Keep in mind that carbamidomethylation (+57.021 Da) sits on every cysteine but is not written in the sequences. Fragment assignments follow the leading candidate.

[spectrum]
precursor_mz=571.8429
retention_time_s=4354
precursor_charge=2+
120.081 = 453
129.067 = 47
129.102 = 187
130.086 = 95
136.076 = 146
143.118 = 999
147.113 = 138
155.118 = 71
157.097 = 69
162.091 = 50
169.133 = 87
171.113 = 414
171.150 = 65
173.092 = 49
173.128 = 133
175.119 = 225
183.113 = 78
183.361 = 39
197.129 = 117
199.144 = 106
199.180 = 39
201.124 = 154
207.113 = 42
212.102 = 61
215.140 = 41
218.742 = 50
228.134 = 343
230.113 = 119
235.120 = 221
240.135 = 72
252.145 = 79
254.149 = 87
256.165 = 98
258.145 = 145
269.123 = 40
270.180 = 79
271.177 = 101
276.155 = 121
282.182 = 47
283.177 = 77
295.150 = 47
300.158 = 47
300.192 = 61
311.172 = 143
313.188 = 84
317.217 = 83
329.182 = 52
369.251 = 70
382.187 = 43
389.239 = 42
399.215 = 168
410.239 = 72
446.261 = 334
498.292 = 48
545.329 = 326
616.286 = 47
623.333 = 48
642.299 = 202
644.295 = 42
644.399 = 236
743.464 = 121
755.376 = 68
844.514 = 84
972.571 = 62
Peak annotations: 147.113 (y1 +K), 276.155 (y2 +E), 389.239 (y3 +L), 446.261 (y4 +G), 545.329 (y5 +V), 644.399 (y6 +V), 743.464 (y7 +V), 844.514 (y8 +T), 972.571 (y10 +GA), 171.113 (b2 +GL), 228.134 (b3 +G), 129.102 (y1-H2O), 130.086 (y1-NH3), 258.145 (y2-H2O), 143.118 (a2), 129.067 (int GA), 157.097 (int VG), 171.150 (int VV-CO), 173.092 (int AT), 173.128 (int TV-CO), 183.113 (int TV-H2O), 199.144 (int VV), 201.124 (int TV), 212.102 (int GAT-H2O), 230.113 (int GAT), 256.165 (int VVG), 270.180 (int VGL), 282.182 (int TVV-H2O), 300.158 (int GLE), 300.192 (int TVV), 329.182 (int GATV), 369.251 (int VVGL)
Candidates:
* GLGATVVVGLEK	0.99
Molecular formula: C51H91N13O16 | Calculated monoisotopic mass: 1141.6707 Da | Precursor error: +0.5 ppm | Intensity explained: 61% | Bonds covered: 10 of 11 | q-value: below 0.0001 | Organism: Proteus mirabilis

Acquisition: The study covers Candida albicans and Proteus mirabilis HI4320. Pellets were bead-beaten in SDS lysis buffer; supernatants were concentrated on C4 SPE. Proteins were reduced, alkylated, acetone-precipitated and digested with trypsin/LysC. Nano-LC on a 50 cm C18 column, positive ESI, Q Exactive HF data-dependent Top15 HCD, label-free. Sample details: strain: HI4320; medium: KBM cell culture medium; treatment: none (unconditioned medium); time: 5 h. The proteins were cleaved with trypsin. The mass spectrometer was Q Exactive HF.